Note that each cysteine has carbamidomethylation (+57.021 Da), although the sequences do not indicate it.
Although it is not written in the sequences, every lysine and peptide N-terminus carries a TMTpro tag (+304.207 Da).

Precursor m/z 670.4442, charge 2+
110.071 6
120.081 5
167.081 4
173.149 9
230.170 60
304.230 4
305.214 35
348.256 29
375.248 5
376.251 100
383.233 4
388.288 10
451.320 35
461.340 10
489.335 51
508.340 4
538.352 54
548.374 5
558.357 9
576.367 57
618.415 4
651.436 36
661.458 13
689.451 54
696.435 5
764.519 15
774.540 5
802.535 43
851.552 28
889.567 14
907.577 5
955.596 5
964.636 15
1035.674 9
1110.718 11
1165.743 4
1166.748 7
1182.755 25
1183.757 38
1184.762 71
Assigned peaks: 451.320 y1+; 538.352 y2+; 651.436 y3+; 764.519 y4+; 851.552 y5+; 964.636 y6+; 376.251 b1+; 489.335 b2+; 576.367 b3+; 689.451 b4+; 802.535 b5+; 889.567 b6+; 558.357 b3-H2O+; 348.256 a1+; 461.340 a2+; 548.374 a3+; 661.458 a4+; 774.540 a5+; 305.214 whole tag
Rank 1: AISLLSK
Probability correct: 0.70
Could also be: ALSLISK (0.15); ALSLLSK (0.15)
Mass alone cannot separate the I and L versions.

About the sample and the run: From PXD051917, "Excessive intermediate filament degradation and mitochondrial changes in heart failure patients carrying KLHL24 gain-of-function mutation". The origin of the sample is Homo sapiens. Digestion protease: trypsin. MS instrument: Orbitrap Exploris 480 | fragmentation: HCD.